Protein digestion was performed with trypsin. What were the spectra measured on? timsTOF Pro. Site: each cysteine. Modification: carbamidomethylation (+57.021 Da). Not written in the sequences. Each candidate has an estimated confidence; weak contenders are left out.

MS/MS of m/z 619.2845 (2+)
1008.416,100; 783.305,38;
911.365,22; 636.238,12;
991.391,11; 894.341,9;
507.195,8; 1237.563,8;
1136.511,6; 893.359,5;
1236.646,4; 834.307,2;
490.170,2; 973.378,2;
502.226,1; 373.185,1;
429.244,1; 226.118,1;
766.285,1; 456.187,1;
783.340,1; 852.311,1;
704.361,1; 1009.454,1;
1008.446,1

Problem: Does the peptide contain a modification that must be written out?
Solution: The answer is no.

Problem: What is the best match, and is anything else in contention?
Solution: TKPQFECGDR (prob. 99%)

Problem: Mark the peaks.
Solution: 507.20 y4 | 636.24 y5 | 783.31 y6 | 911.37 y7 | 456.19 y7^2 | 1008.42 y8 | 1136.51 y9 | 490.17 y4-NH3 | 766.29 y6-NH3 | 893.36 y7-H2O | 894.34 y7-NH3 | 991.39 y8-NH3 | 1237.56 parent | 226.12 int(PQ) | 373.19 int(PQF) | 502.23 int(PQFE)

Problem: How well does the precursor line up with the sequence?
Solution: The m/z should be 619.2851 in theory, so the error is -1.0 ppm.

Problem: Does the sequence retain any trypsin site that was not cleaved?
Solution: No.

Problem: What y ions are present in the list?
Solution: y4, y5, y6, y7, y8 and y9.

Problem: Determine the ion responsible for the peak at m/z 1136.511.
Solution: That peak, m/z 1136.511, is y9: the last 9 residues (KPQFECGDR), charge 1+.